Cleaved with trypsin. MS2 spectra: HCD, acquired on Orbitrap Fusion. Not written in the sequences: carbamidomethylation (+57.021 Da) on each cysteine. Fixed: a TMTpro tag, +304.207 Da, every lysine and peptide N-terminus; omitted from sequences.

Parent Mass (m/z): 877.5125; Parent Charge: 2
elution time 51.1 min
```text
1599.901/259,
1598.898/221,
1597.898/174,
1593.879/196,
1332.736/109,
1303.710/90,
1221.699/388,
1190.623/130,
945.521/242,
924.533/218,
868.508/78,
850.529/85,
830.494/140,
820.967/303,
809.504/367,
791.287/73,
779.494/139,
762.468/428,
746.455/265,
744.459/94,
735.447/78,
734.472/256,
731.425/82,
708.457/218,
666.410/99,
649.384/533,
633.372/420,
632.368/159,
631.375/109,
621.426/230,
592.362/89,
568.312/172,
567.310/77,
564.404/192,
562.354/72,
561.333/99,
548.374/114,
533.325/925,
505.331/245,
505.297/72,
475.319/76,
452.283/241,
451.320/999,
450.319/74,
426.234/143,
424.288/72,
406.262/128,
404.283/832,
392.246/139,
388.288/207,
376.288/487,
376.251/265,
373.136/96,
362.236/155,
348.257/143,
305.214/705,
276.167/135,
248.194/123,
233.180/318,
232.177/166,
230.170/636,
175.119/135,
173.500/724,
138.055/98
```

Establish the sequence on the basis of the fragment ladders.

Charge 2+ and m/z 877.5125 put the neutral mass of the precursor at 1753.010 Da.

The y series goes from the C-terminus, and its starting value is water plus a proton (19.018):
y1 451.320: +432.302 = K(+304.21)
y2 564.404: +113.084 = L/I
y3 621.426: +57.022 = G
y4 708.457: +87.031 = S
y5 809.504: +101.047 = T
y6 924.533: +115.029 = D
y(n) 1221.699: +297.166 = a gap of unknown composition
Between the last y ion and the whole peptide (MH+): 532.32 = perhaps D + L/I, or E + V, or M + P, after taking off the terminal +304.21 (order unknown)

b ions, from the N-terminus, starting at a proton (1.007):
b1 404.283: +403.276 = V with the terminal +304.21
b2 533.325: +129.042 = E
b4 731.425: +198.100 = perhaps P + T (order unknown)
b5 830.494: +99.069 = V
b6 945.521: +115.027 = D
b(n) 1190.623: +245.102 = perhaps M + N (order unknown)
b(n) 1303.710: +113.087 = L/I
End of the b ladder to MH+ - H2O: 432.30 = K(+304.21)

These steps get as far as VE[198.100]VDTSGLK, leaving the gaps open. Read L as L or I.

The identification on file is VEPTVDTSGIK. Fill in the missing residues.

The gap of 198.100 is PT, calculated 198.100.
Calculated mass 1753.012 Da; observed 1753.010 Da.

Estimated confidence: 99%
Interpreted peaks: whole tag (305.21), a1 (376.29), b1 (404.28), y1 (451.32), a2 (505.33), b2 (533.33), y2 (564.40), y3 (621.43), y4 (708.46), b4 (731.43), y5 (809.50), b5 (830.49), p-H2O²⁺ (868.51), y6 (924.53), b6 (945.52), b9 (1190.62), y9 (1221.70), b10 (1303.71), y10-H2O (1332.74)